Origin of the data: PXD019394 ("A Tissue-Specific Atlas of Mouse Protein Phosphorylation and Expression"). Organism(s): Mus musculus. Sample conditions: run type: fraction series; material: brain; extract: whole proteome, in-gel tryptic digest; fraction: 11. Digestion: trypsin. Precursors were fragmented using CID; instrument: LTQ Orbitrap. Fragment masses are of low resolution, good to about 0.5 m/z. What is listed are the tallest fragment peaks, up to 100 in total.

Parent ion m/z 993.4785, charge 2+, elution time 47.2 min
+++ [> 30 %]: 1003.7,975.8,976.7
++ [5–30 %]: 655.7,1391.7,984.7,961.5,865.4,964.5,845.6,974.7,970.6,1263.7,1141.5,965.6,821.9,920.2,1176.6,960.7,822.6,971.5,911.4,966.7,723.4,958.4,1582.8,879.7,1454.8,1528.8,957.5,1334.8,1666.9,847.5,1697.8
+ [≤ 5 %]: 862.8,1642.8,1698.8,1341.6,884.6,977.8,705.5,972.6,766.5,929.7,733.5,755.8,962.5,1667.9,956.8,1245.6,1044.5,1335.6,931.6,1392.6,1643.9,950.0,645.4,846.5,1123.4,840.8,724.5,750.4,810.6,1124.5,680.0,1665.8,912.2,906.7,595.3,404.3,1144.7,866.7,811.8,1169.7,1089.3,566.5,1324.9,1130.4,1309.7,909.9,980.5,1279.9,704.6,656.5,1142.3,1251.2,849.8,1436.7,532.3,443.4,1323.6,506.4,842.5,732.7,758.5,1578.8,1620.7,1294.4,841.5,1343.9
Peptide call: FPVNHGASSEDSLLQDAAK (99%)
Modifications: none
Molecular formula: C85H132N24O31
Mass error: -3.3 ppm
Share of listed intensity explained: 30%
Bonds covered: 14 of 18
Termini: one end was not made by the enzyme
Residues the ladder does not order: P2-V3, S9-E10, A17-K19
Fragment ions: 404.3 = y4, 532.3 = y5, 595.3 = b5, 645.4 = y6, 705.5 = b7-H2O, 723.4 = b7, 724.5 = b7 M+1, 758.5 = y7, 810.6 = b8, 821.9 = y16^2, 845.6 = y8, 846.5 = y8 M+1, 920.2 = y18^2, 960.7 = y9, 984.7 = precursor-H2O^2, 1141.5 = b11, 1142.3 = b11 M+1, 1176.6 = y11, 1245.6 = y12-H2O, 1263.7 = y12, 1323.6 = b13-H2O, 1334.8 = y13, 1335.6 = y13 M+1, 1341.6 = b13, 1391.7 = y14, 1392.6 = y14 M+1, 1436.7 = b14-H2O, 1454.8 = b14, 1528.8 = y15, 1582.8 = b15, 1642.8 = y16, 1643.9 = y16 M+1, 1697.8 = b16, 1698.8 = b16 M+1